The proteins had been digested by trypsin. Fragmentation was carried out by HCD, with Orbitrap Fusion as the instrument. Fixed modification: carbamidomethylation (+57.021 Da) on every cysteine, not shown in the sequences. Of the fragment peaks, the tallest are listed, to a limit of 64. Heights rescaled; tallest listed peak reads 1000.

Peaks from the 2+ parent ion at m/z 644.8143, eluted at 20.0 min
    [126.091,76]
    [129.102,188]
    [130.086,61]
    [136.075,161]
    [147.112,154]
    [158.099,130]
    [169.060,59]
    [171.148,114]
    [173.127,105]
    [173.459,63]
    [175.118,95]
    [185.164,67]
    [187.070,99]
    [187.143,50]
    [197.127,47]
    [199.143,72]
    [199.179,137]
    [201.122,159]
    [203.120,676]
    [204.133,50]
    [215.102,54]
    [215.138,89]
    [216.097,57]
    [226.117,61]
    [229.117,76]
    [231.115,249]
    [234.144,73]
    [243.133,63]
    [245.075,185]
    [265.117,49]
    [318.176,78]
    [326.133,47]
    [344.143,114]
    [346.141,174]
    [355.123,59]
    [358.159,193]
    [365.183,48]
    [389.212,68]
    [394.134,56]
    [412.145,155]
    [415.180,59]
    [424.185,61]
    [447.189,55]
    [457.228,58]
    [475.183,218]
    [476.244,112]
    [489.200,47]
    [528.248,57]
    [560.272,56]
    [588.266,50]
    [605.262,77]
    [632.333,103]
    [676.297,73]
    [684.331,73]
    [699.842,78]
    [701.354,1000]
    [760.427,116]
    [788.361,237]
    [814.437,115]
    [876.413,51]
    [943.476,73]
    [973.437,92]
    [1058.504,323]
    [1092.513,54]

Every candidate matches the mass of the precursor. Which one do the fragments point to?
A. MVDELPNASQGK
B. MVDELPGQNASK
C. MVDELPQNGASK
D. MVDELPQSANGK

The answer is MVDELPQSANGK, option D. Series b and y, matched ions: 10 for A, 10 for B, 11 for C and 13 for D.

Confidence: 99%
Identified fragments:
y1-H2O	129.10
y1-NH3	130.09
y1	147.11
a2	203.12
y2	204.13
internal VD	215.10
internal EL-CO	215.14
internal QS	216.10
internal PQ	226.12
b2	231.12
internal EL	243.13
internal DE	245.08
y3	318.18
internal VDE-H2O	326.13
internal VDE	344.14
b3	346.14
internal DEL	358.16
y4	389.21
a4	447.19
internal VDEL	457.23
b4	475.18
y5	476.24
a5	560.27
b5	588.27
y7-NH3	684.33
y7	701.35
y8	814.44
y9	943.48
y10	1058.50